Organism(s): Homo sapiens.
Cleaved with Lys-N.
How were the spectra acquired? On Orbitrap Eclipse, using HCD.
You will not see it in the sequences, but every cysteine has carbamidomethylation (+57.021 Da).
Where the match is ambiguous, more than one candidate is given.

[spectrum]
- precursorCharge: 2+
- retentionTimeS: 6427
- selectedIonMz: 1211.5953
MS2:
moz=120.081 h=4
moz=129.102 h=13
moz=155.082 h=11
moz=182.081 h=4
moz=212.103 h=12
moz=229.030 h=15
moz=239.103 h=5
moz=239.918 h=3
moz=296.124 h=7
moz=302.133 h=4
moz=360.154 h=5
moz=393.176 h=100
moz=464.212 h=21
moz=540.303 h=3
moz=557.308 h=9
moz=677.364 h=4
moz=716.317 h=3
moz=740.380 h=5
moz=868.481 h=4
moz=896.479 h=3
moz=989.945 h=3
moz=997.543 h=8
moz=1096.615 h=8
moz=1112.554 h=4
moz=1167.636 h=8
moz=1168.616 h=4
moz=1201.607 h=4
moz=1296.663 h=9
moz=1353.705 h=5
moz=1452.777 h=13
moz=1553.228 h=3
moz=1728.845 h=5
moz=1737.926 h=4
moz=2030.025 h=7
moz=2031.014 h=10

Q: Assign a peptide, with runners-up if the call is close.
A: KLEWPLTEVAEGVFETEAPGGY
Probability: 99%

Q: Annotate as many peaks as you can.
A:
182.081 y1
239.103 y2
296.124 y3
393.176 y4
464.212 y5
557.308 b4
868.481 b7
997.543 b8
1096.615 b9
1167.636 b10
1296.663 b11
1353.705 b12
677.364 b12^2
1452.777 b13
2030.025 b18
1112.554 b21-NH3^2
155.082 int. PG
212.103 int. PGG
302.133 int. TEA
540.303 int. PLTEV
120.081 immonium F
2031.014 b18+i

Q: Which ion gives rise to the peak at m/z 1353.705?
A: The annotation at m/z 1353.705 is b12, which stands for the first 12 residues (KLEWPLTEVAEG), charge 1+.

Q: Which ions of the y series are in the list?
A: y1, y2, y3, y4 and y5.

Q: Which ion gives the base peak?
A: m/z 393.176 = y4; the last 4 residues (PGGY), charge 1+.

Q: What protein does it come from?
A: Glyoxalase domain-containing protein 4 (GLOD4, Q9HC38), residues 117 to 138.